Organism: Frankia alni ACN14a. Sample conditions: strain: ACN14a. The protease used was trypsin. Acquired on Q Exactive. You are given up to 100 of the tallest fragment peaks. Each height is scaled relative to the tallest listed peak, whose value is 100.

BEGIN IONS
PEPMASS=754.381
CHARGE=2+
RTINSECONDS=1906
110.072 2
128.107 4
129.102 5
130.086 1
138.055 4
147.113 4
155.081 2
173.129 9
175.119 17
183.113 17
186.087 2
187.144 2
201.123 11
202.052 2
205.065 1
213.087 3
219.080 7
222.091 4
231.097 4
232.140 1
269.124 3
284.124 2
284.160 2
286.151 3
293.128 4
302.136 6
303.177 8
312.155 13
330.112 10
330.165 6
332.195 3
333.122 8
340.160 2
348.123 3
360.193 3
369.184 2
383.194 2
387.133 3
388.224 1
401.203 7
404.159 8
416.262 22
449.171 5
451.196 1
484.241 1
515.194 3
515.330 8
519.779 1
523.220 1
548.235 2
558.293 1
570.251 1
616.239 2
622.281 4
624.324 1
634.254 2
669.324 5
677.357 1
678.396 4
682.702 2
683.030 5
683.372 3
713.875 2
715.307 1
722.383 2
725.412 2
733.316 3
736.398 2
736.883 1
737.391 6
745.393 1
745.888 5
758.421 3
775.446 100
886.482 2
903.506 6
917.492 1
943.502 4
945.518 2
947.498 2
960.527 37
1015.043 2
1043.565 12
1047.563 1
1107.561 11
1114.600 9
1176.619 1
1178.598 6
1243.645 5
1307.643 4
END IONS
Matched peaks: 175.119: y1 +R, 303.177: y2 +Q, 416.262: y3 +L, 515.330: y4 +V, 678.396: y5 +Y, 775.446: y6 +P, 388.224: y6^2+, 903.506: y7 +Q, 960.527: y8 +G, 1107.561: y9 +M(+15.99), 1178.598: y10 +A, 1307.643: y11 +E, 201.123: b2 +VT, 330.165: b3 +E, 401.203: b4 +A, 548.235: b5 +M(+15.99), 733.316: b7 +GQ, 286.151: y2-17, 758.421: y6-17, 886.482: y7-17, 943.502: y8-17, 1043.565: y9-64, 1114.600: y10-64, 1243.645: y11-64, 183.113: b2-18, 312.155: b3-18, 383.194: b4-18, 484.241: b5-64, 669.324: b7-64, 715.307: b7-18, 173.129: a2, 722.383: parent-64^2+, 186.087: internal GQ, 205.065: internal M(+15.99)G, 213.087: internal TE-18, 219.080: internal AM(+15.99), 231.097: internal TE, 284.124: internal TEA-18, 302.136: internal TEA, 330.112: internal EAM(+15.99)-18, 333.122: internal M(+15.99)GQ, 348.123: internal EAM(+15.99), 360.193: internal PYV, 404.159: internal AM(+15.99)GQ, 449.171: internal TEAM(+15.99)
Possible sequences:
1. VTEAM(+15.99)GQPYVLQR (confidence 99%)
Mods: oxidation on M5 | Molecular formula: C65H106N18O21S | Monoisotopic mass: 1506.7501 Da | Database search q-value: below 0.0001 | From protein: Glutathionylspermidine synthase pre-ATP-grasp-like domain-containing protein (FRAAL4656, Q0RGT8) | Location: 385-397 | Species: Frankia alni | Residues whose order the peaks leave open: V1-T2